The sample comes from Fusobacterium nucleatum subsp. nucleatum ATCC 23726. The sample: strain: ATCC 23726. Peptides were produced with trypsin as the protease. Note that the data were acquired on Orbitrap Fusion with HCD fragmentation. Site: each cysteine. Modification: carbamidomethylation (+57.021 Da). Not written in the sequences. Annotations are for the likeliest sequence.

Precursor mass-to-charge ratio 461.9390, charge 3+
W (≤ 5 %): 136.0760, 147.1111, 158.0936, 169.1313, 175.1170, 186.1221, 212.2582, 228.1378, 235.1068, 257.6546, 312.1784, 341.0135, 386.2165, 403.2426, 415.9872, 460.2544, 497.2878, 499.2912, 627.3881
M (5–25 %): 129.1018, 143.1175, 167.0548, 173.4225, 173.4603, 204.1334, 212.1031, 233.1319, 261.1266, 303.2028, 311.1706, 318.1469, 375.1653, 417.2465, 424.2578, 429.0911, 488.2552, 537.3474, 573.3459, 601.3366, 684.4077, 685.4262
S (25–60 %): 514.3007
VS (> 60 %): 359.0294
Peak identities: 129.1018 (y_1-H2O+), 147.1111 (y_1+), 186.1221 (y_2-H2O+), 204.1334 (y_2+), 233.1319 (a_2+), 257.6546 (y_5++), 261.1266 (b_2+), 303.2028 (y_3+), 311.1706 (PNV internal), 318.1469 (b_3+), 417.2465 (y_4+), 424.2578 (b_5-CH4SO+), 488.2552 (b_5+), 514.3007 (y_5+), 573.3459 (a_6+), 601.3366 (b_6+), 627.3881 (y_6+), 684.4077 (y_7+)
Candidate sequences:
1) M[Oxidation]IGIGIVGLPNVGK, high
Mass error: -0.3 ppm | Explained intensity: 42% | Backbone bonds with an ion: 11 of 13 | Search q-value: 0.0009